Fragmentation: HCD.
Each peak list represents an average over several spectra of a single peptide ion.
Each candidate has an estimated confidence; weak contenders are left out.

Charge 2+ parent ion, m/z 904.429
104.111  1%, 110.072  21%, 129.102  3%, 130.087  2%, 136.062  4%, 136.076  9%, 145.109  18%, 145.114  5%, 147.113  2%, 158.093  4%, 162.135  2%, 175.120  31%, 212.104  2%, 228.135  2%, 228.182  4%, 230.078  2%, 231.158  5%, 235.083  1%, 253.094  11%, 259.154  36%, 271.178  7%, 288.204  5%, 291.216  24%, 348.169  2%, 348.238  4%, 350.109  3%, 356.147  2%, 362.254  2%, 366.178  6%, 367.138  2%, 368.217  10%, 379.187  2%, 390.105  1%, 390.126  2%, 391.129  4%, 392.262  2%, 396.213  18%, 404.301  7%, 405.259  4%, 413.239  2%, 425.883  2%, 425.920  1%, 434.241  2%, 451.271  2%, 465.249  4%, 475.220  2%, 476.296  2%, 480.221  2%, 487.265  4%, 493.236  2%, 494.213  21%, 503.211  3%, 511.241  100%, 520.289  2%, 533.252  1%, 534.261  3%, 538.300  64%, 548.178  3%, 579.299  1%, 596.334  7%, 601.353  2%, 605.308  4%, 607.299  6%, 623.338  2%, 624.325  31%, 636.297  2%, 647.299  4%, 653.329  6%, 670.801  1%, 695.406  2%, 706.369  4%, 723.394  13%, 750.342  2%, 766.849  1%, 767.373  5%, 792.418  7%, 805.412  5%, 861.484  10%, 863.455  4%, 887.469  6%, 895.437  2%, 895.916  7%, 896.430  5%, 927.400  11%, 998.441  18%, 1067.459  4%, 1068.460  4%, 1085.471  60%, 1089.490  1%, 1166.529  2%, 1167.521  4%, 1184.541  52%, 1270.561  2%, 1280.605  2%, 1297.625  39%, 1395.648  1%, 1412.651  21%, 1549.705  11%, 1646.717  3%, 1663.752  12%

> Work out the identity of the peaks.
{"175.12": "y1 +R", "288.20": "y2 +I", "451.27": "y3 +Y", "538.30": "y4 +S", "653.33": "y5 +D", "767.37": "y6 +N", "927.40": "y7 +C(cam)", "998.44": "y8 +A", "1085.47": "y9 +S", "1184.54": "y10 +V", "1297.63": "y11 +I", "1412.65": "y12 +D", "1549.71": "y13 +H", "259.15": "b1 +(itraq4)-N", "396.21": "b2 +H", "511.24": "b3 +D", "624.33": "b4 +I", "723.39": "b5 +V", "1270.56": "b10", "158.09": "y1-NH3", "271.18": "y2-NH3", "434.24": "y3-NH3", "520.29": "y4-H2O", "636.30": "y5-NH3", "750.34": "y6-NH3", "1067.46": "y9-H2O", "1166.53": "y10-H2O", "1167.52": "y10-NH3", "1280.61": "y11-NH3", "766.85": "y13-NH3^2+", "379.19": "b2-NH3", "494.21": "b3-NH3", "607.30": "b4-NH3", "706.37": "b5-NH3", "792.42": "b6-H2O", "863.46": "b7-H2O", "231.16": "a1", "368.22": "a2", "596.33": "a4", "695.41": "a5", "895.92": "precursor-NH3^2+", "230.08": "ND internal", "253.09": "HD internal", "366.18": "HDI internal", "390.11": "C(cam)ND internal", "465.25": "HDIV internal", "110.07": "Imm-H", "136.08": "Imm-Y", "145.11": "tag ion", "896.43": "precursor-NH3^2+ 13C", "1068.46": "y9-H2O 13C"}

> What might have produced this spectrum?
(itraq4)-NHDIVSAC(cam)NDSYIR
Est. probability: 0.99
Alternative assignments: -